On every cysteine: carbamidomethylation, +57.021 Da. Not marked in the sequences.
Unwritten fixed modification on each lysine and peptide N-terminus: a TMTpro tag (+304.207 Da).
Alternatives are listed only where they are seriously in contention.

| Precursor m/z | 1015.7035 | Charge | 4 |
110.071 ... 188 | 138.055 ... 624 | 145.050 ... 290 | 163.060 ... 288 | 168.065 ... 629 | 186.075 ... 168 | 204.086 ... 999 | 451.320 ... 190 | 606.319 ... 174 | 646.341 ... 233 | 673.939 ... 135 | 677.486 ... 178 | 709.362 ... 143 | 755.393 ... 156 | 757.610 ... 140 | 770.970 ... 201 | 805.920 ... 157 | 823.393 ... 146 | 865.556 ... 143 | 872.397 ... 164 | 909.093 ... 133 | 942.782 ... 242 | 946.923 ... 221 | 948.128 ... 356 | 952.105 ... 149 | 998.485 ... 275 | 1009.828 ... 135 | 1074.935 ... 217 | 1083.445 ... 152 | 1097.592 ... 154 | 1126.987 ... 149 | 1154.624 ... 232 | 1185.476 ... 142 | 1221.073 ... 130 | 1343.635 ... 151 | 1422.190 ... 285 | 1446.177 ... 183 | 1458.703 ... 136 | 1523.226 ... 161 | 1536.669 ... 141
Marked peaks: y1 +K = 451.32 | y3 +LL = 677.49 | y6 +CME = 1097.59 | y7 +G = 1154.62 | y8²⁺ +H = 646.34 | y10²⁺ +AF = 755.39 | y11²⁺ +T = 805.92 | b2 +WD = 606.32 | b15²⁺ = 1083.45 | b15-NH3²⁺ = 1074.94 | ox HexNAc fragment = 138.06 | ox HexNAc-2H2O = 168.07 | ox HexNAc-H2O = 186.08 | ox HexNAc = 204.09 | Y0³⁺ = 948.13 | Y1²⁺ = 1523.23 | immonium H = 110.07
Matches: {"WDCHSN(HexNAc2Hex5)QTAFHGCMELLK isolated at M+1": "90%"}
PTMs: an N-glycan of composition HexNAc2Hex5 on N6; Calculated monoisotopic mass: 4057.7875 Da; Backbone bonds with an ion: 8 of 17; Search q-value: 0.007; Protein match: Contactin-associated protein 1 (CNTNAP1, P78357); Protein's organism: Homo sapiens

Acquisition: The sample originates from Homo sapiens. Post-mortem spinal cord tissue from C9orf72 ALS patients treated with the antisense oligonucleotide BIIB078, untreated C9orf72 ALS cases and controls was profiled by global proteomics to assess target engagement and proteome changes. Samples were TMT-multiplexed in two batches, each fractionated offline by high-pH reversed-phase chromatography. Recorded for this sample: run type: fraction series; material: spinal cord tissue; extract: high-pH reversed-phase peptide fraction; fraction: 87. The digesting enzyme was trypsin. These are HCD spectra acquired on Orbitrap Astral.